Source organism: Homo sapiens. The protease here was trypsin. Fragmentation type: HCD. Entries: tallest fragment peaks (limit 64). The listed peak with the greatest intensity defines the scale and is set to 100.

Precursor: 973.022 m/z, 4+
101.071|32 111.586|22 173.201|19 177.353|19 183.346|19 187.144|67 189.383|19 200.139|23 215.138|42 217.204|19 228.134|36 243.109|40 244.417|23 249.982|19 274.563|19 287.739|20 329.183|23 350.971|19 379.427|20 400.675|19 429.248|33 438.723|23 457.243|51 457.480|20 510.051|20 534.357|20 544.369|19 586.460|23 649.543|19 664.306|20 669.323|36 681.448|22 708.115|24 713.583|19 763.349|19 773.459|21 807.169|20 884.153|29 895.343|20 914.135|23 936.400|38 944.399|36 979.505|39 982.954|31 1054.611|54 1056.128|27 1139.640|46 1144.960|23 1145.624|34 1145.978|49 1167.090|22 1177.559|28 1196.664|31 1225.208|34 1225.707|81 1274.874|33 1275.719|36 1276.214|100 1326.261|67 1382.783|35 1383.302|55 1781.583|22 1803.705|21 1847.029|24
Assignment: TLNQPDSQLQLTTGNGLFLSEGLKLVDKFLEDVKK
Confidence: probable
Close rivals: none close
Mods: none
Chemical formula: C174H286N44O56
From protein: Alpha-1-antitrypsin (SERPINA1, P01009)
Location: 126-160
Measured neutral mass: 3888.059 Da
Order taken from the database: T1-L2, P5-D6, S7-Q10, N15-L17, F18-K35
Assigned peaks:
1276.214 → y23^2 M+1
1225.707 → y22^2 M+1
1326.261 → y24^2
187.144 → a2
1054.611 → y18^2
457.243 → b4
215.138 → b2
669.323 → b6
1275.719 → y23^2
1382.783 → y25^2
1225.208 → y22^2
429.248 → a4
101.071 → imm(Q)
1196.664 → y21^2
1144.960 → y31^3
329.183 → b3